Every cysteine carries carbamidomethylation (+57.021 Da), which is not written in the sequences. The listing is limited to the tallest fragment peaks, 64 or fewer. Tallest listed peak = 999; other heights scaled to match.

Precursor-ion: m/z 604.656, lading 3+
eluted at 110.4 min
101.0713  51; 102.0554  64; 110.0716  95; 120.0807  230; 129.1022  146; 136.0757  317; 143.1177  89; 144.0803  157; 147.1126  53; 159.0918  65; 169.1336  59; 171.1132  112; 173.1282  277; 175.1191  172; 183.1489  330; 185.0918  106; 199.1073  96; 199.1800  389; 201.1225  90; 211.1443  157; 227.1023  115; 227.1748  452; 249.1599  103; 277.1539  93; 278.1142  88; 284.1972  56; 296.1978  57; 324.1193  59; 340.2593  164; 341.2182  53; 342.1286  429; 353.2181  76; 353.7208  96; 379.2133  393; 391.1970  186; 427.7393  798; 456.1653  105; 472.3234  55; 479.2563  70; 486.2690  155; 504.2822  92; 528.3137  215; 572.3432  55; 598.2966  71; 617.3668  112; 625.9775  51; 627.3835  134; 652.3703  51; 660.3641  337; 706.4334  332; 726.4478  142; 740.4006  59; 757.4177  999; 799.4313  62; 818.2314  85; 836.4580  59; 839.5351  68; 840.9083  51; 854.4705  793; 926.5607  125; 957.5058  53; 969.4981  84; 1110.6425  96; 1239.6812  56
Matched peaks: 175.12 (y1) | 660.36 (y6) | 757.42 (y7) | 379.21 (y7++) | 854.47 (y8) | 427.74 (y8++) | 969.50 (y9) | 598.30 (y11++) | 227.17 (b2) | 340.26 (b3) | 617.37 (b5) | 836.46 (y8-H2O) | 199.18 (a2) | 199.11 (int PE-CO) | 227.10 (int PE) | 249.16 (int IY-CO) | 277.15 (int IY) | 278.11 (int YN) | 324.12 (int PED-H2O) | 342.13 (int PED) | 391.20 (int IYN) | 504.28 (int LIYN) | 102.06 (immonium E) | 136.08 (immonium Y)
Best hit: LLIYNPEDPPGSEVLR (prob. 99%)
Chemical formula: C82H130N20O26 | Theoretical neutral mass: 1810.9465 Da | Share of listed intensity explained: 60% | Bond coverage: 8 of 15 | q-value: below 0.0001 | From protein: Serum paraoxonase/lactonase 3 (Pon3, Q62087)
Further peaks fit a co-eluting peptide: LGLSLVVPGGGIK (2+), giving 147.11 (y1) | 171.11 (b2) | 284.20 (b3) | 528.31 (y6) | 627.38 (y7) | 726.45 (y8) | 839.54 (y9) | 926.56 (y10)

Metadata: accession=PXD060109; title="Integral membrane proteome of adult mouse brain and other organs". The sample is from Mus musculus. Recorded for this sample: genotype: wild type; material: lung; extract: integral membrane fraction (carbonate-extracted); time: adult. The peptides come from proteins digested with trypsin.